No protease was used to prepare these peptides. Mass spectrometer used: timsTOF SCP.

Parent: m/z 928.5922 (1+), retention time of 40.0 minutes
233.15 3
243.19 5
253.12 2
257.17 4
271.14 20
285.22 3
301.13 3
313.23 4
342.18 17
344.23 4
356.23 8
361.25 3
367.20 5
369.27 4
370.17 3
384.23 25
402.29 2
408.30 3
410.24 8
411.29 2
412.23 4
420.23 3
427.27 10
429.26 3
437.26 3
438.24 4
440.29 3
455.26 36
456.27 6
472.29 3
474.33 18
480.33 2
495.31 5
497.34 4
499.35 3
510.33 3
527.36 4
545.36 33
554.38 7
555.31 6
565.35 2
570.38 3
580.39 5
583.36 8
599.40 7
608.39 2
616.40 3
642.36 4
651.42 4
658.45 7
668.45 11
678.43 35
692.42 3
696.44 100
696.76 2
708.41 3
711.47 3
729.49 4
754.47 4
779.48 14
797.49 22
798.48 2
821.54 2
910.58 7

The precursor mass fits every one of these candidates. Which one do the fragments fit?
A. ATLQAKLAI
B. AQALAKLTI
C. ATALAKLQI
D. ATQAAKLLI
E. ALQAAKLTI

Answer: B
b and y ions that find a matching peak: 1 for A, 11 for B, 1 for C, 1 for D and 9 for E.

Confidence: 99%
Ion assignments:
y2: 233.15
b3: 271.14
internal LAK: 313.23
a4: 356.23
b4-17: 367.20
b4: 384.23
a5: 427.27
b5-18: 437.26
b5-17: 438.24
b5: 455.26
b5 M+1: 456.27
y4: 474.33
y5-18: 527.36
y5: 545.36
b6-18: 565.35
b6: 583.36
y6: 658.45
a7: 668.45
b7-18: 678.43
b7: 696.44
y7-18: 711.47
y7: 729.49
b8-18: 779.48
b8: 797.49
b8 M+1: 798.48
precursor-18: 910.58